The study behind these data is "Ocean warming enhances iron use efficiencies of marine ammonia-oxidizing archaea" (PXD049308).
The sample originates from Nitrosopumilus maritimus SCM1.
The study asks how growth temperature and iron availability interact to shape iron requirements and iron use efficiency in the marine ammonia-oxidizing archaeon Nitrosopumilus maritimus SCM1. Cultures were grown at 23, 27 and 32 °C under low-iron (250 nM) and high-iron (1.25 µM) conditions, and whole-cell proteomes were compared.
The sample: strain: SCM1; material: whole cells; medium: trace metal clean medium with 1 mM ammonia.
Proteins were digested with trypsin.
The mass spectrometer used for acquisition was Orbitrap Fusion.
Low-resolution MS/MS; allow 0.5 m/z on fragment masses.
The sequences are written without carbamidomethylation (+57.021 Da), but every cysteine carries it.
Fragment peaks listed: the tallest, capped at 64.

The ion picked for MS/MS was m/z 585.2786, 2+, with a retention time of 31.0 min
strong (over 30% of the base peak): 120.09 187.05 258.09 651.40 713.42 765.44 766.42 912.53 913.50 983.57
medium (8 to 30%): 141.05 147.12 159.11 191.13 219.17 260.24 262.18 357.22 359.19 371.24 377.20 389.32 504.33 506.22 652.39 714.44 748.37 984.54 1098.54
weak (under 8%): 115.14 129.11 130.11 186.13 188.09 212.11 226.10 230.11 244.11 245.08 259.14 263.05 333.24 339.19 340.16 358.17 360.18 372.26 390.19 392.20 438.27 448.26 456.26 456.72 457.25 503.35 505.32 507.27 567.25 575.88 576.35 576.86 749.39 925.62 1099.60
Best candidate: ADAFNFDELK
Probability: 99%
Competing matches: none
Elemental formula: C53H76N12O18
Calculated mass: 1168.5401 Da
Precursor error: +2.2 ppm
Share of listed intensity explained: 68%
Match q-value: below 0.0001
Protein's organism: Nitrosopumilus maritimus
Neutral mass: 1168.543 Da
Stretches of unproven order: none
Peak identities: 765.44 (y(6)), 912.53 (y(7)), 187.05 (b(2)), 258.09 (b(3)), 983.57 (y(8)), 766.42 (y(6) 13C), 120.09 (immonium F), 651.40 (y(5)), 913.50 (y(7) 13C), 984.54 (y(8) 13C), 159.11 (a(2)), 504.33 (y(4)), 260.24 (y(2)), 389.32 (y(3)), 748.37 (y(6)-NH3), 147.12 (y(1)), 652.39 (y(5) 13C), 377.20 (a(4)), 1098.54 (y(9)), 371.24 (y(3)-H2O), 749.39 (y(6)-NH3 13C), 576.35 (precursor-H2O++), 1099.60 (y(9) 13C), 230.11 (a(3)), 129.11 (y(1)-H2O), 505.32 (y(4) 13C)